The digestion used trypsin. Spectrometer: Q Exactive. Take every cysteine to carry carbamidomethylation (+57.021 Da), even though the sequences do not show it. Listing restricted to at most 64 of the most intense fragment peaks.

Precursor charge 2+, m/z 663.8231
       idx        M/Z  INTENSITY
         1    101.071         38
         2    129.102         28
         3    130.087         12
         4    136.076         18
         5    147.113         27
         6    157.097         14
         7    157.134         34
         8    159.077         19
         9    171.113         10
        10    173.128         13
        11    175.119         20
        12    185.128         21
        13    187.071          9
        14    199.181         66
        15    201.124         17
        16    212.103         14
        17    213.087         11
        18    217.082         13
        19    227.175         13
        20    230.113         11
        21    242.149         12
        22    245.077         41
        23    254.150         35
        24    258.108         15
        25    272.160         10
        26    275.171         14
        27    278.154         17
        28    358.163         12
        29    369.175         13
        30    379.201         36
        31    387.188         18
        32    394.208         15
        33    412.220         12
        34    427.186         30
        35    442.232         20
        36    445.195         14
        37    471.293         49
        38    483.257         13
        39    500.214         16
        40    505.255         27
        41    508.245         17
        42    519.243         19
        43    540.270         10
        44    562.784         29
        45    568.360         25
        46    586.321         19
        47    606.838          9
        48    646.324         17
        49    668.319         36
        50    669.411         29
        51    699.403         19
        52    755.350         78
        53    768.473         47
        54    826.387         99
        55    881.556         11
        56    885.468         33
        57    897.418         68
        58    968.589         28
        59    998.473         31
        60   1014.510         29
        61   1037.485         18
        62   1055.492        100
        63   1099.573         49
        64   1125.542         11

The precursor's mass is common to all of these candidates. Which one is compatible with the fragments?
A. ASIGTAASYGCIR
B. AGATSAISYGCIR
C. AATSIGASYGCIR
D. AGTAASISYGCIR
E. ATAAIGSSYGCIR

(A)

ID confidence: 99%
Fragment matches: {"imm Y": 136.08, "b2": 159.08, "y1": 175.12, "int. GTA-H2O": 212.10, "int. GTA": 230.11, "b3-H2O": 254.15, "b3": 272.16, "y6-H2O++": 369.18, "b5-H2O": 412.22, "b6-H2O": 483.26, "y4": 505.26, "y10-H2O++": 519.24, "y5": 668.32, "y6": 755.35, "y7": 826.39, "y8": 897.42, "y9": 998.47, "y10-H2O": 1037.49, "y10": 1055.49}
Probably mixed in: ALQEGEIDPVGAK, charge 2, m/z 663.85; its peaks: y1 147.11, b2 185.13, y3 275.17, b4 442.23, y5 471.29, y6 586.32, y7 699.40, y9 885.47, y10 1014.51